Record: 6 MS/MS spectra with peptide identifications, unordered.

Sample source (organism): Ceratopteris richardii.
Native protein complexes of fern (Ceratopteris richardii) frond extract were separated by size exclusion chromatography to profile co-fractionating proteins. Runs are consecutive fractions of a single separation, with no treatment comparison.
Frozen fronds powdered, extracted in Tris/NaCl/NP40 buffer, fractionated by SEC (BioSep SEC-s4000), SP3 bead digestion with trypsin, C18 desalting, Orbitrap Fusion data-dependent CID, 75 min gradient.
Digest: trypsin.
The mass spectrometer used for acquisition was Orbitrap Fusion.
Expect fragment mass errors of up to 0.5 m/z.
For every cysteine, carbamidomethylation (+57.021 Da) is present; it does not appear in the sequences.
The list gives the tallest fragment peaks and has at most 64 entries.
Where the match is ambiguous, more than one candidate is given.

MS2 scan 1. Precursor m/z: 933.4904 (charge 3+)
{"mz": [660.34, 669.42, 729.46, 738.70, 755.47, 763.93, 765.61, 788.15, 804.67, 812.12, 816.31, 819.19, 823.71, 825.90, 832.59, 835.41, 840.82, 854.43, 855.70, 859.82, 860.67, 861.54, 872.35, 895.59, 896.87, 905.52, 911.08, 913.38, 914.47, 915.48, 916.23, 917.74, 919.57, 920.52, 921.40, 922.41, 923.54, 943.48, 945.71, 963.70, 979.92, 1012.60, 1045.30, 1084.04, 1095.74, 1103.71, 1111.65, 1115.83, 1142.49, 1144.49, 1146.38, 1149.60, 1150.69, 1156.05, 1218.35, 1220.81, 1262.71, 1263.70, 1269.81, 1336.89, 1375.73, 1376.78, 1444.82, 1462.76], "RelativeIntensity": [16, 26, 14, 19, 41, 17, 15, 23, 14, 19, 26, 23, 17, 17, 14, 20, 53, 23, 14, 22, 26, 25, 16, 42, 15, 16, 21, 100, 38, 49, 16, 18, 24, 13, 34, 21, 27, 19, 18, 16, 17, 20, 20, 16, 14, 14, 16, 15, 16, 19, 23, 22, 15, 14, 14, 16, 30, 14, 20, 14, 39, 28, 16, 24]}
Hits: {"VGDSGENYVDILLSPVQVGTPVNNALK": "fairly confident"}
PTMs: none; Source protein: Rhodanese domain-containing protein (KP509_37G006300, A0A8T2Q5T1); Residues: 310-336
Peak identities: 755.47 -> y7 | 895.59 -> y9-H2O | 913.38 -> y9 | 914.47 -> y9 M+1 | 921.40 -> b9 | 922.41 -> b9 M+1 | 943.48 -> b18 2+ | 1012.60 -> y10 | 1149.60 -> b11 | 1150.69 -> b11 M+1 | 1220.81 -> y23 2+ | 1262.71 -> b12 | 1263.70 -> b12 M+1 | 1336.89 -> y13 | 1375.73 -> b13 | 1376.78 -> b13 M+1 | 1462.76 -> b14

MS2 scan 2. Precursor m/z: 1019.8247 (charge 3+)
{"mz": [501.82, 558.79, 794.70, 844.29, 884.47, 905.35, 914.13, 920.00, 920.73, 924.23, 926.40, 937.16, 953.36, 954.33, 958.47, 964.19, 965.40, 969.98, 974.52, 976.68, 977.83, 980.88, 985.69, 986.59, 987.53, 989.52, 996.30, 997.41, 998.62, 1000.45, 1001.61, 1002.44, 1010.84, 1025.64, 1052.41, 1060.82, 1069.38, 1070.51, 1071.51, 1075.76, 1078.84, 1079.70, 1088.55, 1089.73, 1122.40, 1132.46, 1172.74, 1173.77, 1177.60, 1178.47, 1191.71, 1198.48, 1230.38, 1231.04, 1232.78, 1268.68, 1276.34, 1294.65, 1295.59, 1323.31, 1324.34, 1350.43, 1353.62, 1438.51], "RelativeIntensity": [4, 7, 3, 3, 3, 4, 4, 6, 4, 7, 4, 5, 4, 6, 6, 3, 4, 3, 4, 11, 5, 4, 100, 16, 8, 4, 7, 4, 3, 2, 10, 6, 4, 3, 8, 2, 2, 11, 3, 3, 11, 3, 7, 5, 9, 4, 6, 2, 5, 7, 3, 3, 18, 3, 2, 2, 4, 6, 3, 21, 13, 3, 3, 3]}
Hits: {"ALDIGEDTSSVPGQGQTADVNPNDSTVNKK": "fairly confident"}
PTMs: none; Source protein: Uncharacterized protein (KP509_34G030300, A0A8T2QK03); Residues: 181-210
Peak identities: 884.47 -> b9-H2O | 905.35 -> y8 | 937.16 -> y18 2+ | 976.68 -> y19-H2O 2+ | 985.69 -> y19 2+ | 989.52 -> b10 | 1070.51 -> b11-H2O | 1071.51 -> b11-H2O M+1 | 1078.84 -> y21 2+ | 1088.55 -> b11 | 1089.73 -> b11 M+1 | 1122.40 -> y22 2+ | 1172.74 -> y23 2+ | 1230.38 -> y24 2+ | 1294.65 -> y25 2+ | 1323.31 -> y26 2+ | 1353.62 -> b14-NH3

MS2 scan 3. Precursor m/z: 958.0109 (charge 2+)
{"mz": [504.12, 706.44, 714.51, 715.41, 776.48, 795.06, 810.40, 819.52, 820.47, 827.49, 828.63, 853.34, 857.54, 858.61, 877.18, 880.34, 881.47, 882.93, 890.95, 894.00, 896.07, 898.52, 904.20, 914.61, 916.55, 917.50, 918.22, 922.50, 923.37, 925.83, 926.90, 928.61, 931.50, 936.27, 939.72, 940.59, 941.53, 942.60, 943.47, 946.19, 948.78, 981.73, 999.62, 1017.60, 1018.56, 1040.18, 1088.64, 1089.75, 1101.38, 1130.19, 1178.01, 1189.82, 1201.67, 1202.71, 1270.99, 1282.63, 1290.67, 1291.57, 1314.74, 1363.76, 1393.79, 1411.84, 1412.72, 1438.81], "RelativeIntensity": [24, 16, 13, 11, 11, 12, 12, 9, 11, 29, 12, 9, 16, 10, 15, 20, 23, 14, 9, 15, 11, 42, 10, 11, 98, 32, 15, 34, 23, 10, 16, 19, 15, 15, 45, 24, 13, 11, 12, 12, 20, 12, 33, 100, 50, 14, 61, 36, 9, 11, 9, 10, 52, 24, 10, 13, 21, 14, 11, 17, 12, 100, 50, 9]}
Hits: {"TCNQPILATPGEVFVLR": "confident"}
PTMs: only the fixed ones; Source protein: Cupin type-2 domain-containing protein (KP509_29G086500, A0A8T2RBC1); Residues: 199-215
Peak identities: 504.12 -> b4 | 706.44 -> y13 2+ | 810.40 -> b7-NH3 | 819.52 -> y7 | 827.49 -> b7 or y15 2+ | 881.47 -> b8-NH3 | 898.52 -> b8 | 916.55 -> y8 | 917.50 -> y8 M+1 | 999.62 -> b9 | 1017.60 -> y9 | 1018.56 -> y9 M+1 | 1088.64 -> y10 | 1089.75 -> y10 M+1 | 1201.67 -> y11 | 1202.71 -> y11 M+1 | 1282.63 -> b12 | 1314.74 -> y12 | 1363.76 -> b13-H2O | 1411.84 -> y13 | 1412.72 -> y13 M+1

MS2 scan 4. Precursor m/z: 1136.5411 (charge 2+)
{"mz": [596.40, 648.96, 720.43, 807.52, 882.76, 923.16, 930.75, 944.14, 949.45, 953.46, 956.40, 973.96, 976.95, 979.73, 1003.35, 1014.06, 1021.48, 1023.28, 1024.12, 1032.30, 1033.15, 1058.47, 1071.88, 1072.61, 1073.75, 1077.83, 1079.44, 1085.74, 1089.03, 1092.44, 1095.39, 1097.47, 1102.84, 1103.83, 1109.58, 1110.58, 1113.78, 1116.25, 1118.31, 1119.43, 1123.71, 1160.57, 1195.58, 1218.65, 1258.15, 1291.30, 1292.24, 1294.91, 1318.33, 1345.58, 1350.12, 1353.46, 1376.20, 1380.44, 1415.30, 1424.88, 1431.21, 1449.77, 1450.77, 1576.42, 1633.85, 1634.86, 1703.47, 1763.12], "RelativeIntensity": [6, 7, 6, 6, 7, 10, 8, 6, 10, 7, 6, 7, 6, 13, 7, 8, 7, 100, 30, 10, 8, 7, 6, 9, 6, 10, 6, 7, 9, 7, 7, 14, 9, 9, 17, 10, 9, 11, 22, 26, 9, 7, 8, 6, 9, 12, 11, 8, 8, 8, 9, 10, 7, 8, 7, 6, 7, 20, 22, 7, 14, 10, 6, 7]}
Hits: {"LNPQGEALSAEALEEEETWR": "fairly confident"}
PTMs: none; Source protein: Prostaglandin E synthase 2 (KP509_08G037800, A0A8T2UBE6); Residues: 166-185
Peak identities: 720.43 -> y5 | 953.46 -> a10 | 1023.28 -> y18 2+ | 1092.44 -> b11-H2O | 1345.58 -> y11-NH3 | 1449.77 -> y12 | 1450.77 -> y12 M+1 | 1633.85 -> y14 | 1634.86 -> y14 M+1

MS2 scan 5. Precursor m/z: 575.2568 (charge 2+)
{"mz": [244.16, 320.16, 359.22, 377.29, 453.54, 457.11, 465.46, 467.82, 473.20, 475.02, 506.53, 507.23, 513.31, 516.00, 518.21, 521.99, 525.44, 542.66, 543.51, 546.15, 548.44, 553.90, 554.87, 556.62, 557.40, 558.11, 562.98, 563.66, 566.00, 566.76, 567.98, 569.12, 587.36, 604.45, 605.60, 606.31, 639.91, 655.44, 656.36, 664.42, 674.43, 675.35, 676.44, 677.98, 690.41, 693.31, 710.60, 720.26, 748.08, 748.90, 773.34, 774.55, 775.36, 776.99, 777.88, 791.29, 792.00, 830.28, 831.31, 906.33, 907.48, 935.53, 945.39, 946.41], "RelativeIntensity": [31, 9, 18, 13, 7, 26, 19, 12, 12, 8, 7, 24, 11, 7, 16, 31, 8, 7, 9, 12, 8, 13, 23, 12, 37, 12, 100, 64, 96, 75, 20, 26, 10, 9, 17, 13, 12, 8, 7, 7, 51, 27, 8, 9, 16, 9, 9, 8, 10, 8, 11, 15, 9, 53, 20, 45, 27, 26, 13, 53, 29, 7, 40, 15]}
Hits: {"GFDGGEDIDPK": "confident"}
PTMs: none
Peak identities: 244.16 -> y2 | 320.16 -> b3 | 359.22 -> y3 | 473.20 -> y9 2+ | 566.00 -> prec-H2O 2+ | 587.36 -> y5 | 773.34 -> y7 or b8-H2O | 791.29 -> b8 | 830.28 -> y8 | 831.31 -> y8 M+1 | 906.33 -> b9 | 907.48 -> b9 M+1 | 945.39 -> y9 | 946.41 -> y9 M+1

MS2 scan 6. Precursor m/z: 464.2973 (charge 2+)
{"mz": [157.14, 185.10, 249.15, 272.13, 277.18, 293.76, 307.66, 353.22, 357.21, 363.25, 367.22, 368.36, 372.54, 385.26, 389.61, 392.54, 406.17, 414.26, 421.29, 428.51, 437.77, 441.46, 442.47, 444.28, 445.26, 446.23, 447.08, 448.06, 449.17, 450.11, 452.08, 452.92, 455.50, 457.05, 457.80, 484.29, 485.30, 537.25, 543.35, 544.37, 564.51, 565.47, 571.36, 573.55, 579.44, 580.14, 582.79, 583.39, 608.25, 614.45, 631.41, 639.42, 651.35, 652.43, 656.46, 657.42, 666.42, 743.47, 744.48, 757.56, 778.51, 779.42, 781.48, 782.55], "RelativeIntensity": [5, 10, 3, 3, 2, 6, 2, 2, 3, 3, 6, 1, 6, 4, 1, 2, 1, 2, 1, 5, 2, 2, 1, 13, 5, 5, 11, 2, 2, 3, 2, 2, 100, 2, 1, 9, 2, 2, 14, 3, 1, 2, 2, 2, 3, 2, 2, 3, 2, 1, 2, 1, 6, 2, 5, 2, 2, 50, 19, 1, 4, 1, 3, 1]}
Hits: {"ALSLVSPIK": "confident"}
PTMs: none; Source protein: L-ascorbate peroxidase (KP509_13G046100, A0A8T2THA0); Residues: 150-158
Peak identities: 157.14 -> a2 | 185.10 -> b2 | 272.13 -> b3 | 357.21 -> y3 | 367.22 -> b4-H2O | 368.36 -> b4-H2O M+1 | 385.26 -> b4 | 444.28 -> y4 | 455.50 -> prec-H2O 2+ | 484.29 -> b5 | 485.30 -> b5 M+1 | 543.35 -> y5 | 544.37 -> y5 M+1 | 571.36 -> b6 | 656.46 -> y6 | 657.42 -> y6 M+1 | 743.47 -> y7 | 744.48 -> y7 M+1 | 781.48 -> b8 | 782.55 -> b8 M+1